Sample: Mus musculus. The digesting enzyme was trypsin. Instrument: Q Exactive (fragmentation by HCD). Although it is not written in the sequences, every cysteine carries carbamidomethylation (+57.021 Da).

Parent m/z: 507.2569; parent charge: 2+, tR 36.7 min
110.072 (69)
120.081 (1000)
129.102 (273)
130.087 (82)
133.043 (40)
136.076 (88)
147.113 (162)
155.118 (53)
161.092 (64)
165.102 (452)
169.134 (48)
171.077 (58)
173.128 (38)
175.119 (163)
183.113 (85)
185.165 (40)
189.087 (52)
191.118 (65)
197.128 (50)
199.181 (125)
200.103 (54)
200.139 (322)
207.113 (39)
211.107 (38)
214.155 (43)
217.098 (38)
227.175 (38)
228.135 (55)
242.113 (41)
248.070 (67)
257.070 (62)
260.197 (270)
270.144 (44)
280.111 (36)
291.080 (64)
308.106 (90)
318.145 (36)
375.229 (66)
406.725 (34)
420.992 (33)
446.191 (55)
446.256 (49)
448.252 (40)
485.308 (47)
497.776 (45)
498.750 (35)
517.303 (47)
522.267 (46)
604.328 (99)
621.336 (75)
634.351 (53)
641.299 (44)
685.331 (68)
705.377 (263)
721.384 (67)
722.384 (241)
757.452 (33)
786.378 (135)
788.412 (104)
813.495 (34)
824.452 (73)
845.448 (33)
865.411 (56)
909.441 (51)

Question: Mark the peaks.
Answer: 175.12 y1 +R, 375.23 y3 +VT, 522.27 y4 +M[+15.9949], 685.33 y5 +Y, 786.38 y6 +T, 228.14 b2 +NL, 621.34 y5-CH4SO, 722.38 y6-CH4SO, 211.11 b2-NH3, 200.14 a2, 498.75 parent-NH3²⁺, 136.08 imm. Y

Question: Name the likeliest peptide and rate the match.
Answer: NLTYM[+15.9949]VTR 0.99

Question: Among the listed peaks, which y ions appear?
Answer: y1, y3, y4, y5 and y6.

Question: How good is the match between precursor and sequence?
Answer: Referenced to the computed m/z of 507.2579, the error is -1.9 ppm.

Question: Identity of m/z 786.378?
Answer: For m/z 786.378, the assignment is y6: the last 6 residues (TYMVTR), charge 1+.